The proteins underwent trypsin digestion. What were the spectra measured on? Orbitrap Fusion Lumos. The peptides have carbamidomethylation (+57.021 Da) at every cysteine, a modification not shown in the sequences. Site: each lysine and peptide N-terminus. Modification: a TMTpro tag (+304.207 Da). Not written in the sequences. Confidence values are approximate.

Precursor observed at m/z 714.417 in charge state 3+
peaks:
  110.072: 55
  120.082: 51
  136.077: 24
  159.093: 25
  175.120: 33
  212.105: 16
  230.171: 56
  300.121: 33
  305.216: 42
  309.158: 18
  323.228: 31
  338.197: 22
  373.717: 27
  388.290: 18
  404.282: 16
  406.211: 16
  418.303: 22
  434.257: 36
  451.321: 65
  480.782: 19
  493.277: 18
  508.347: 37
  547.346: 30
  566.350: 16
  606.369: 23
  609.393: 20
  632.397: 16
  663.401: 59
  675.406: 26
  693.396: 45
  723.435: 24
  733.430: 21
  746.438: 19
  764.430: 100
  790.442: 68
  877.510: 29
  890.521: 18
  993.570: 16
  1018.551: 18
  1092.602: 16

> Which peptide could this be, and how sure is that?
GMLSALTNVVQNTGK (secure)

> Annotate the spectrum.
305.216 cleaved tag, 451.321 y1+, 493.277 b2+, 508.347 y2+, 606.369 b3+, 609.393 y3+, 693.396 b4+, 723.435 y4+, 764.430 b5+, 877.510 b6+, 1092.602 b8+

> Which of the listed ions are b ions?
b2, b3, b4, b5, b6 and b8.

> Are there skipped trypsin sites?
No, none.

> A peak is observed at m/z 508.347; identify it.
Identity of m/z 508.347: y2+ - the last 2 residues (GK), charge 1+.

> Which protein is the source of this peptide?
Protein Noxp20 (Fam114a1, Q9D281), residues 208 to 222.